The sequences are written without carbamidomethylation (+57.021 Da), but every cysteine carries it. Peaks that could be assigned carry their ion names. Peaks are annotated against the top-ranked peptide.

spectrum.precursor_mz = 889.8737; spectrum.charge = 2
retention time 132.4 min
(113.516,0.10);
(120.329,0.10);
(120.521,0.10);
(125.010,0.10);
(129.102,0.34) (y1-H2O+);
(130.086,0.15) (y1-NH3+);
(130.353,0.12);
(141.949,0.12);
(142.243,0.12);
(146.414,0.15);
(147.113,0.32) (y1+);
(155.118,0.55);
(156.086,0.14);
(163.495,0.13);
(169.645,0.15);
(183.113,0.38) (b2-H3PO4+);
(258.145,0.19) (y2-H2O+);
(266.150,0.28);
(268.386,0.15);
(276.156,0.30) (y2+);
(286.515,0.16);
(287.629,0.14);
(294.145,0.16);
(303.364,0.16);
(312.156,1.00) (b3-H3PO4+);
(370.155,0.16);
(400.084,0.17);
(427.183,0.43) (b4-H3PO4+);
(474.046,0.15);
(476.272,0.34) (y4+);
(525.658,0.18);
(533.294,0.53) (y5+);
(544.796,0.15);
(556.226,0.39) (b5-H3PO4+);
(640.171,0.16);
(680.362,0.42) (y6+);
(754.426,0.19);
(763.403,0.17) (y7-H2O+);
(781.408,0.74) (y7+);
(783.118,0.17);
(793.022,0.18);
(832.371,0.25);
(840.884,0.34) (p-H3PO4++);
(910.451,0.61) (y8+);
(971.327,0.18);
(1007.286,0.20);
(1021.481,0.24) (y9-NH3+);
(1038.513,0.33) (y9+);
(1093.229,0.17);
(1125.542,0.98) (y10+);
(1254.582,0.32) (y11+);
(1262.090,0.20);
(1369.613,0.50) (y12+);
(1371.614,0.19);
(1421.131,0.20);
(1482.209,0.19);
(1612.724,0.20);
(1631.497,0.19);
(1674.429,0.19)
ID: S(ph)LEDESQETFGSLEK
Est. probability: 99%
Alternative assignments: -
Modifications: phosphorylation on S1
Formula: C71H112N17O34P
Error: +1.9 ppm
Explained intensity: 58%
Bond coverage: 11 of 14
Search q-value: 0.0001
Species: Mus musculus
Observed mass: 1777.733 Da
Order not fixed by the main ion series: S1-E3, S12-L13

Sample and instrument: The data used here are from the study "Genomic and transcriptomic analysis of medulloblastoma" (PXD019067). Sample species: Mus musculus. Experimental condition: material: cerebellar neural progenitor cells (primary culture); extract: phosphopeptides. The proteins were cleaved with trypsin. Run on LTQ Orbitrap Elite.